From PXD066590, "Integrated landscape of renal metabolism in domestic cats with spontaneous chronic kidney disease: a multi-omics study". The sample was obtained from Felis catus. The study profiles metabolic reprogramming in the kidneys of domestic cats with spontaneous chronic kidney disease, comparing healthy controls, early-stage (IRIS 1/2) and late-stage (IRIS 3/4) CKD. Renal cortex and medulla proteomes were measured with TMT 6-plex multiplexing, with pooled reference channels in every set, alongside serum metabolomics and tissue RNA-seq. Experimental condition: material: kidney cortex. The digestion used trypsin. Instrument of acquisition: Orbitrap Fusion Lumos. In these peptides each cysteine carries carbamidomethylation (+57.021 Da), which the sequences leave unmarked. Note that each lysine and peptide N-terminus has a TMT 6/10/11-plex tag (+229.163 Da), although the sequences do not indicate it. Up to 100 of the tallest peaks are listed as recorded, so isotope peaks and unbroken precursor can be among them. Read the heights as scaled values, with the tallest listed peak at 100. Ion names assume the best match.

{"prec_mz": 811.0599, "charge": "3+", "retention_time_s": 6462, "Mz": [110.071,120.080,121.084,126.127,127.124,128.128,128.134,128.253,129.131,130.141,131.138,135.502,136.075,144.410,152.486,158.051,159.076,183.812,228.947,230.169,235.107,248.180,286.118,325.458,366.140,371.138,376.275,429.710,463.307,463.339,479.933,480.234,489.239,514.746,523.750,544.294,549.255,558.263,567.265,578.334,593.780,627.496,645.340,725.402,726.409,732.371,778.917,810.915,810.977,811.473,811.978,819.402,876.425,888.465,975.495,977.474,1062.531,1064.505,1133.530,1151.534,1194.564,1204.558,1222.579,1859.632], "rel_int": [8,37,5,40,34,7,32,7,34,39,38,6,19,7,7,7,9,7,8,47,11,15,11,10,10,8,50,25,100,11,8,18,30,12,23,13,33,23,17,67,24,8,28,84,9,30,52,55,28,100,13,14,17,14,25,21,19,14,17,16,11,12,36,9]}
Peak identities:
y1+ +K: 376.275
y2+ +S: 463.307
y3+ +N(deam): 578.334
y4+ +F: 725.402
y5+ +Y: 888.465
y6+ +S: 975.495
y7+ +S: 1062.531
b3+ +GEQ: 544.294
b4+ +T: 645.340
b5+ +S: 732.371
b6+ +S: 819.402
b7+ +G: 876.425
b8+ +T: 977.474
b9+ +S: 1064.505
b10+ +S: 1151.534
b11+ +A: 1222.579
b10-H2O+: 1133.530
b11-H2O+: 1204.558
int(GT): 159.076
int(FS): 235.107
Imm-F: 120.080
Imm-Y: 136.075
intact tag: 230.169
reporter: 126.127
reporter: 127.124
reporter: 128.128
reporter: 128.134
reporter: 129.131
reporter: 130.141
reporter: 131.138
Imm-F isotope: 121.084
y4+ isotope: 726.409
ID: GEQTSSGTSSAFSSYFN(deam)SK (confidence 99%)
Chemical formula: C99[13C]8H161N23[15N]2O39 | Precursor error: -0.6 ppm | Cleavages seen: 16 of 18 | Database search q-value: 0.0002 | Source protein: PID domain-containing protein (DAB2, A0ABI8A4X8) | Species: Felis catus | Residues the ladder does not order: G1-Q3